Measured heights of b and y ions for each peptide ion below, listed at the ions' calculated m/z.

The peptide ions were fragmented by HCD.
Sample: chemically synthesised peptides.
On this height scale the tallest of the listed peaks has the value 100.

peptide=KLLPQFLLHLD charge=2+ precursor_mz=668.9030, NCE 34
242.186|19 <b2>
247.129|13 <y2>
355.270|65 <b3>
364.229|12 <b6++>
384.188|64 <y3>
420.771|1 <b7++>
477.313|4 <b8++>
491.771|29 <y8++>
497.272|19 <y4>
545.842|32 <b9++>
548.313|9 <y9++>
580.382|4 <b5>
602.384|5 <b10++>
610.356|9 <y5>
727.450|8 <b6>
757.424|14 <y6>
840.534|14 <b7>
885.483|7 <y7>
953.618|51 <b8>
982.536|100 <y8>
1090.677|8 <b9>
1095.620|20 <y9>
1208.704|8 <y10>

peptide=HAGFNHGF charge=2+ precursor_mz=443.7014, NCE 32
166.086|17 <y1>
209.103|68 <b2>
223.108|12 <y2>
266.125|5 <b3>
332.651|29 <b6++>
360.167|28 <y3>
361.162|23 <b7++>
413.193|10 <b4>
474.210|6 <y4>
527.236|100 <b5>
621.278|4 <y5>
664.295|4 <b6>
678.299|19 <y6>
749.337|25 <y7>

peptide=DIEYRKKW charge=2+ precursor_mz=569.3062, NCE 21
205.097|6 <y1>
229.118|6 <b2>
333.192|8 <y2>
358.161|4 <b3>
390.729|5 <y5++>
455.251|13 <y6++>
461.287|2 <y3>
467.261|100 <b7++>
511.793|31 <y7++>
677.325|3 <b5>
780.452|8 <y5>
805.420|11 <b6>
909.494|11 <y6>
933.515|7 <b7>

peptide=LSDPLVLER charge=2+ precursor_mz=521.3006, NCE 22
175.119|4 <y1>
201.123|42 <b2>
304.162|7 <y2>
316.150|39 <b3>
363.729|59 <y6++>
413.203|3 <b4>
417.246|24 <y3>
421.243|52 <y7++>
464.759|2 <y8++>
516.314|16 <y4>
526.287|6 <b5>
625.356|11 <b6>
629.398|8 <y5>
726.451|100 <y6>
738.440|3 <b7>
841.478|67 <y7>
867.482|1 <b8>
928.510|34 <y8>

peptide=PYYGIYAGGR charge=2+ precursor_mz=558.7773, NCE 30
175.119|2 <y1>
261.123|61 <b2>
289.162|5 <y3>
360.199|10 <y4>
424.187|10 <b3>
481.208|11 <b4>
523.262|34 <y5>
594.292|3 <b5>
636.346|10 <y6>
693.368|56 <y7>
856.431|100 <y8>
1019.495|31 <y9>

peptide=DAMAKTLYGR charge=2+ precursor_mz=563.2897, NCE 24
175.119|6 <y1>
187.071|9 <b2>
232.140|5 <y2>
318.112|58 <b3>
369.219|7 <y6++>
389.149|38 <b4>
395.204|8 <y3>
404.737|22 <y7++>
470.258|62 <y8++>
505.776|66 <y9++>
508.288|21 <y4>
517.244|6 <b5>
609.336|100 <y5>
618.292|13 <b6>
737.430|61 <y6>
808.468|57 <y7>
939.508|15 <y8>

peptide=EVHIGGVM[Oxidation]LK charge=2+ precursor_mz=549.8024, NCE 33
147.113|44 <y1>
229.118|4 <b2>
260.197|17 <y2>
297.156|5 <b6++>
366.177|87 <b3>
407.232|13 <y3>
435.747|94 <y8++>
479.261|15 <b4>
485.281|7 <y9++>
536.283|4 <b5>
563.322|11 <y5>
593.304|7 <b6>
620.344|100 <y6>
692.373|14 <b7>
733.428|57 <y7>
839.408|9 <b8>
870.487|20 <y8>
952.492|4 <b9>

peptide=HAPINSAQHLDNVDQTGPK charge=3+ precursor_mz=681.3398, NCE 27
209.103|55 <b2>
478.738|10 <b9++>
530.293|2 <y5>
535.281|6 <b10++>
612.304|8 <y11++>
645.320|2 <y6>
676.334|6 <y12++>
756.863|2 <b14++>
812.390|4 <y15++>
819.411|6 <b8>
858.432|4 <y8>
917.458|100 <y17++>
952.977|12 <y18++>
973.458|10 <y9>
1086.543|6 <y10>
1223.601|2 <y11>

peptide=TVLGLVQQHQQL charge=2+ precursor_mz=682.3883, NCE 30
132.102|7 <y1>
201.123|100 <b2>
260.160|4 <y2>
314.207|11 <b3>
371.229|23 <b4>
388.219|3 <y3>
440.735|2 <y7++>
484.313|12 <b5>
497.277|2 <y8++>
525.278|34 <y4>
525.788|5 <y9++>
582.330|14 <y10++>
583.381|3 <b6>
616.841|5 <b11++>
653.337|15 <y5>
781.395|33 <y6>
880.464|42 <y7>
993.548|12 <y8>
1050.569|49 <y9>
1163.653|37 <y10>

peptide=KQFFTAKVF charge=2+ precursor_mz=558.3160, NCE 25
166.086|18 <y1>
257.161|6 <b2>
265.155|25 <y2>
393.250|4 <y3>
404.229|4 <b3>
426.242|7 <b7++>
464.287|4 <y4>
475.777|100 <b8++>
494.269|5 <y8++>
551.298|5 <b4>
565.334|3 <y5>
652.345|5 <b5>
723.382|25 <b6>
851.477|41 <b7>
859.471|27 <y7>
950.546|5 <b8>
987.530|22 <y8>

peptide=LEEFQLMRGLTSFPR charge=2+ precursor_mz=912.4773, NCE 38
175.119|97 <y1>
243.134|100 <b2>
272.172|33 <y2>
372.177|36 <b3>
389.216|5 <y7++>
419.240|7 <y3>
467.267|4 <y8++>
506.272|7 <y4>
519.245|7 <b4>
589.329|6 <y10++>
607.320|7 <y5>
647.304|7 <b5>
653.358|6 <y11++>
726.893|51 <y12++>
760.388|8 <b6>
777.425|49 <y7>
791.414|54 <y13++>
1047.529|38 <b8>
1405.714|7 <b12>